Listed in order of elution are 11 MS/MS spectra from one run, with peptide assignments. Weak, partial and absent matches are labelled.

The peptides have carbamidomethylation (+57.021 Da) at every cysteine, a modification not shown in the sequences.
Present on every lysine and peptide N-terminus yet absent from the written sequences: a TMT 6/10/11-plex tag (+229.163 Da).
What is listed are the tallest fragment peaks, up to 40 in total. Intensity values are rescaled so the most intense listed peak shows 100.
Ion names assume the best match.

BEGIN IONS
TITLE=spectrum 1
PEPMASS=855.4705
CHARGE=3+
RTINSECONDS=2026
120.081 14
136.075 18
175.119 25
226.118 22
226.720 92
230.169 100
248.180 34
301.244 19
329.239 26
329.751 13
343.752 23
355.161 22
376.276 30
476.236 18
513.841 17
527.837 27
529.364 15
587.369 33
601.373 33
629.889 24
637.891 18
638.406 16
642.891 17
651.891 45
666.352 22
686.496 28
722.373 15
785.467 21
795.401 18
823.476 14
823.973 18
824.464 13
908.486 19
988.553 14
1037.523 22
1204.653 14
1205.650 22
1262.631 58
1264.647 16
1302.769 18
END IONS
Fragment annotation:
y1	175.119
y5	666.352
y6	795.401
y7	908.486
y8	1037.523
y10	1262.631
b1	329.239
b2	686.496
b2++	343.752
b6++	527.837
b7++	601.373
b8	1302.769
b8++	651.891
b8-H2O++	642.891
a1	301.244
int. PQ	226.118
int. PQE	355.161
F immonium	120.081
Y immonium	136.075
whole tag	230.169
Rank 1: VKPPSSFTPQEIEYLTNR
Match confidence: almost certain
Cleavages seen: 10 of 17

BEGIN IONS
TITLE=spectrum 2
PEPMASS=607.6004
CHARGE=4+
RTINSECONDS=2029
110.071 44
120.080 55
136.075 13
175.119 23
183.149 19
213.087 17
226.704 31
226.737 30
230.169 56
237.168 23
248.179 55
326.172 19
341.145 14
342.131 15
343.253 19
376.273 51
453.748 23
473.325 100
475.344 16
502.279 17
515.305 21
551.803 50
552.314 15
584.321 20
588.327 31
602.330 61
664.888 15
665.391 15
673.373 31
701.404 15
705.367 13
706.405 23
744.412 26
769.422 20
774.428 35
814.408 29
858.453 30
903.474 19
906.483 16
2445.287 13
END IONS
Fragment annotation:
y1	376.273
y2	473.325
y2++	237.168
b1	343.253
b5	769.422
b6	906.483
b6++	453.748
b7++	502.279
b8++	551.803
b10++	664.888
b11-H2O++	706.405
int. PLN[+0.9840]	326.172
H immonium	110.071
whole tag	230.169
b8++ isotope	552.314
b10++ isotope	665.391
Rank 1: IAPEEHPVLLTEAPLN[+0.9840]PK
Match confidence: highly likely
Cleavages seen: 8 of 17

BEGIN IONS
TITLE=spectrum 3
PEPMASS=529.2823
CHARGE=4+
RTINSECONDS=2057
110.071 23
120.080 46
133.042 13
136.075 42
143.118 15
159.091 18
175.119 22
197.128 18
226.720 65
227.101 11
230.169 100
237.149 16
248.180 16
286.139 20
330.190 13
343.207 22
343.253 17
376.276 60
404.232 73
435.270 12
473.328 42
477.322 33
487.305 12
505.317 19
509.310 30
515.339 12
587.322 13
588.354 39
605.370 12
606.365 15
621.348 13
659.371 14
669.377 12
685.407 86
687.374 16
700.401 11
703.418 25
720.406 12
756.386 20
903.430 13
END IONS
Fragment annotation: no assignments
Rank 1: unknown

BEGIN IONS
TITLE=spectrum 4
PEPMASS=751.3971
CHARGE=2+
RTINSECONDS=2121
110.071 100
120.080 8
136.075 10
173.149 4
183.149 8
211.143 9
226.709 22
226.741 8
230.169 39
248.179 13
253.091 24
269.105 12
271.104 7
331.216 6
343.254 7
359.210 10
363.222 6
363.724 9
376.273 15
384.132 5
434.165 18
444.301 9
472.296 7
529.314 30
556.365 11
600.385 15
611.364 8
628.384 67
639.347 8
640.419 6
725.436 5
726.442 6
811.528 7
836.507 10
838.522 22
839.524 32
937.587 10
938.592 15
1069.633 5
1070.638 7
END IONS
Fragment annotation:
y3	434.165
b1	359.210
b2	472.296
b3	529.314
b4	628.384
b5	725.436
b6	838.522
b7	937.587
a1	331.216
a2	444.301
a4	600.385
int. PI-CO	183.149
int. PI	211.143
int. HD	253.091
int. MH	269.105
int. MHD	384.132
H immonium	110.071
Y immonium	136.075
whole tag	230.169
Rank 1: ELGVPIVMHDY
Match confidence: almost certain
Cleavages seen: 8 of 10

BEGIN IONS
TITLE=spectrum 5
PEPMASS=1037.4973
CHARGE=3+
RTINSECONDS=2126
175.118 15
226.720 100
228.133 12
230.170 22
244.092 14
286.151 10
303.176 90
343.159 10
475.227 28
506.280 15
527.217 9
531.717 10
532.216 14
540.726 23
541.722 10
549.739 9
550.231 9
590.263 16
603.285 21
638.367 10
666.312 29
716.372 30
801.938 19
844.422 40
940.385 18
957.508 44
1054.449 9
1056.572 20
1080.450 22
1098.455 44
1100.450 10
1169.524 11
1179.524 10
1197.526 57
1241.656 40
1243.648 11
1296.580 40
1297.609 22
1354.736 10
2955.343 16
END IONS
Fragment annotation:
y1	175.118
y2	303.176
y4	475.227
y5	603.285
y6	716.372
y7	844.422
y8	957.508
y9	1056.572
y11	1241.656
y12	1354.736
b2	506.280
b3	666.312
b5	940.385
b7	1098.455
b8	1197.526
b9	1296.580
y2-NH3	286.151
b7-H2O	1080.450
b8-H2O	1179.524
a8	1169.524
int. VQ	228.133
int. QD	244.092
int. VQD	343.159
whole tag	230.170
Rank 1: EFCCNGTVVQDSELGQVIQLQGDQR with an M+1 precursor
Match confidence: almost certain
Cleavages seen: 16 of 24

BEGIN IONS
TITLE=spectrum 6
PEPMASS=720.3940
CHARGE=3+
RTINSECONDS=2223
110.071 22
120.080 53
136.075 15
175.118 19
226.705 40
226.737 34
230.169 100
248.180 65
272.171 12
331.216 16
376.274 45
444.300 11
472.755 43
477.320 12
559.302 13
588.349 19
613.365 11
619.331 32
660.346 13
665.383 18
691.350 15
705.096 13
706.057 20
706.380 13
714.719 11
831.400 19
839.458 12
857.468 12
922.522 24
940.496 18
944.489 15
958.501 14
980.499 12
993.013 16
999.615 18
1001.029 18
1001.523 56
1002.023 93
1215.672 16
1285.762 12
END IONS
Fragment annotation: no assignments
Rank 1: unknown

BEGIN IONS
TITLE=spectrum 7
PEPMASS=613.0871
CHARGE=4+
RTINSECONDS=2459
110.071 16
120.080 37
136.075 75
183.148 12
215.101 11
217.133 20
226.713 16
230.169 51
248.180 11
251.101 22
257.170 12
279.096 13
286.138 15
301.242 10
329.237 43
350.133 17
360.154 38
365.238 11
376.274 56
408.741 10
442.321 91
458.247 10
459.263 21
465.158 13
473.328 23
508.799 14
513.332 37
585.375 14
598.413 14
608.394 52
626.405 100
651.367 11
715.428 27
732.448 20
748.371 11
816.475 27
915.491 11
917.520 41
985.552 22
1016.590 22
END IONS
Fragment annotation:
y1	376.274
y2	513.332
y2++	257.170
y4	715.428
y5	816.475
y5++	408.741
y6	917.520
y6++	459.263
y7	1016.590
y7++	508.799
y10++	651.367
b1	329.237
b2	442.321
b4	626.405
b7	985.552
b4-H2O	608.394
a1	301.242
a4	598.413
int. DV	215.101
int. DY-CO	251.101
int. DY	279.096
int. ADV	286.138
int. DYA	350.133
int. PFD	360.154
int. DYAD	465.158
H immonium	110.071
F immonium	120.080
Y immonium	136.075
whole tag	230.169
Rank 1: VIPSPFDYADVVTTTTHK
Match confidence: almost certain
Cleavages seen: 11 of 17

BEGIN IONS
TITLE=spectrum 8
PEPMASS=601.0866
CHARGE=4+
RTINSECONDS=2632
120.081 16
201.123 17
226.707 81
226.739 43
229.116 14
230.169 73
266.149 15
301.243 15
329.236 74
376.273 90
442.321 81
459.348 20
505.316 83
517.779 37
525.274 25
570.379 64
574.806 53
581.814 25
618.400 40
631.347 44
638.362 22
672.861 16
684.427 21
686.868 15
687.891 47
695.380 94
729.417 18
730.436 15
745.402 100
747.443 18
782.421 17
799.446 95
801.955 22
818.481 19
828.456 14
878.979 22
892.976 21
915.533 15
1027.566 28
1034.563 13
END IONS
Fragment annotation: no assignments
Rank 1: unknown

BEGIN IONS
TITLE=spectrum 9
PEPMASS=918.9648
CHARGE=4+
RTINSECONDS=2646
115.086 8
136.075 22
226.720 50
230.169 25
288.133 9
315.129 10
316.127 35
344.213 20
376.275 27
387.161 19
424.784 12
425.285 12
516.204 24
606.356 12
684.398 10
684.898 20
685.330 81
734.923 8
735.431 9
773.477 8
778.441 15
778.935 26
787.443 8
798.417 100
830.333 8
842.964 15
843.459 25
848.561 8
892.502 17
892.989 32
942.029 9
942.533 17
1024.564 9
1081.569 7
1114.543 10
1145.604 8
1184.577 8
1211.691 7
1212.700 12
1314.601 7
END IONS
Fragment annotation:
y1	376.275
y3	848.561
y3++	424.784
y6	1211.691
y6++	606.356
y8++	684.398
y9++	734.923
y10++	778.441
y11++	842.964
y12++	892.502
y13++	942.029
b1	344.213
b4	685.330
b5	798.417
b8	1184.577
int. PW[+31.9898]-CO	288.133
int. AGAD	315.129
int. PW[+31.9898]	316.127
int. PW[+31.9898]A	387.161
int. PW[+31.9898]AE	516.204
Y immonium	136.075
whole tag	230.169
y3++ isotope	425.285
y9++ isotope	735.431
y10++ isotope	778.935
y11++ isotope	843.459
y12++ isotope	892.989
y13++ isotope	942.533
Rank 1: NPEDIPW[+31.9898]AEAGADYVVESTGVFTDKDK
Match confidence: more likely than not

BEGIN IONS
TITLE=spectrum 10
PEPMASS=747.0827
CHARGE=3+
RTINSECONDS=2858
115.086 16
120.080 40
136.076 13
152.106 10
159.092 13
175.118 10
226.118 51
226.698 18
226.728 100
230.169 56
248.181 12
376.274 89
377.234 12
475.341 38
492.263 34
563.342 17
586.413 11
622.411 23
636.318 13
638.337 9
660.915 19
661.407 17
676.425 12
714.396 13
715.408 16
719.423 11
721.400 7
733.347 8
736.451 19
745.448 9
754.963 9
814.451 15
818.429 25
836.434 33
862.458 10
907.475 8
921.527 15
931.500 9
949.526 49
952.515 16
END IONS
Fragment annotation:
y1	376.274
y2	475.341
y3	622.411
y4	736.451
y6	952.515
b1	377.234
b2	492.263
b4	636.318
b6	836.434
b7	949.526
y4-NH3	719.423
b6-H2O	818.429
b7-H2O	931.500
a7	921.527
int. PQ	226.118
F immonium	120.080
whole tag	230.169
Rank 1: FN[+0.9840]SGLSLPQLSENFVK
Match confidence: almost certain
Cleavages seen: 10 of 15

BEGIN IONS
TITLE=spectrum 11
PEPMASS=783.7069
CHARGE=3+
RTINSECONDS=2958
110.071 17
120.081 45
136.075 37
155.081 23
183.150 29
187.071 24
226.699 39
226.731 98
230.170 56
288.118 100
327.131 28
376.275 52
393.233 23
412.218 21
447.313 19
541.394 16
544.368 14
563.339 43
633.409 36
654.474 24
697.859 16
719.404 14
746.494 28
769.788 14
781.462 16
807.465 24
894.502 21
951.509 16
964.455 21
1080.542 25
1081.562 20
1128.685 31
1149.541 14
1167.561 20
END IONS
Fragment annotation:
y3	288.118
b1	393.233
b3	563.339
b5	807.465
b6	894.502
b7	951.509
b8	1080.542
b9	1167.561
b9-H2O	1149.541
F immonium	120.081
Y immonium	136.075
whole tag	230.170
b8 isotope	1081.562
Rank 1: YLGPFSGESPSYLTGEFPGD
Match confidence: highly likely
Cleavages seen: 8 of 19

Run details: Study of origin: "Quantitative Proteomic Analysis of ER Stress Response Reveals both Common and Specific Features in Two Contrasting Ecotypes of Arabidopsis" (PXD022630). Sampled organism(s): Arabidopsis thaliana. Recorded for this sample: material: whole seedlings. Protease: trypsin. Data were collected with HCD fragmentation on Q Exactive.